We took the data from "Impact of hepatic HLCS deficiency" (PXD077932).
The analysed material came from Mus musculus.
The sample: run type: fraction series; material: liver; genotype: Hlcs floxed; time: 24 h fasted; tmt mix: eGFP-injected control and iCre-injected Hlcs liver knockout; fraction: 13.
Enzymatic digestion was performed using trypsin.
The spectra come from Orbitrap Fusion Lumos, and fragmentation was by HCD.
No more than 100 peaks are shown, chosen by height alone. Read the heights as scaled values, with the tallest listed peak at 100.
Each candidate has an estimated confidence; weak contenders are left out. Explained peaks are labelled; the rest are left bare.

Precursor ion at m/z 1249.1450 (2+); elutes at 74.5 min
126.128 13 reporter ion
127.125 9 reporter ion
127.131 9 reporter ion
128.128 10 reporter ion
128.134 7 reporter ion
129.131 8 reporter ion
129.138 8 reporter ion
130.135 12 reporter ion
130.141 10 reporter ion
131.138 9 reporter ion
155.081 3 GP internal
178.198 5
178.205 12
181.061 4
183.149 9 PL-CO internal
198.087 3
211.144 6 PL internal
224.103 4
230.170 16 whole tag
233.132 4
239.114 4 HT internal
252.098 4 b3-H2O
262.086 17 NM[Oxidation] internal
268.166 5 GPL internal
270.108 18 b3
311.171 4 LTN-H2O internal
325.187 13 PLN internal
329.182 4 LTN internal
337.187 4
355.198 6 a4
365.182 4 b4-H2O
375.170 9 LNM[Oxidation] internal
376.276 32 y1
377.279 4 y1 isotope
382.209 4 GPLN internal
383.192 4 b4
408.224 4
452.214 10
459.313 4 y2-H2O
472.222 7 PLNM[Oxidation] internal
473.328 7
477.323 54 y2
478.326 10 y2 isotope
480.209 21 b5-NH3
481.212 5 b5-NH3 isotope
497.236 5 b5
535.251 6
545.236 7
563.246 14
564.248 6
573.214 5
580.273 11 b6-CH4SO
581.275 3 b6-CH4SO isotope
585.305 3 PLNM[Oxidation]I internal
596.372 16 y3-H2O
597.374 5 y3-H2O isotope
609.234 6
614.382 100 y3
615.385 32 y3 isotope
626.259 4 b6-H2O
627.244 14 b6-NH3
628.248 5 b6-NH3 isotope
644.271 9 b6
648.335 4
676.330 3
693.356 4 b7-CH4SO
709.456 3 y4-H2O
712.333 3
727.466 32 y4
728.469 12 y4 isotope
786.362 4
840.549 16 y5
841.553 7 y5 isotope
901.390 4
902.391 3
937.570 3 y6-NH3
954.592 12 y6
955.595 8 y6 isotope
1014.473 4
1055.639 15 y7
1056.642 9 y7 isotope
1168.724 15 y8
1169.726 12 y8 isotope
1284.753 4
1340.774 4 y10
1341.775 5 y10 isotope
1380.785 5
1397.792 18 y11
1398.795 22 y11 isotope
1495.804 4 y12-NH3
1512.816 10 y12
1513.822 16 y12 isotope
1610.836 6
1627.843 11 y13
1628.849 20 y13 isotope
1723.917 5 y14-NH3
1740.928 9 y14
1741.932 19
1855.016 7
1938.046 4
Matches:
* DGPLNM[Oxidation]ILDDGGDLTNLIHTK[TMT6plex] (very high)
Formula: C104[13C]4H178N27[15N]O37S; Monoisotopic mass: 2496.2733 Da; Error: +0.9 ppm; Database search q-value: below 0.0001; Neutral mass: 2496.275 Da; Order taken from the database: D1-P3, G12-D13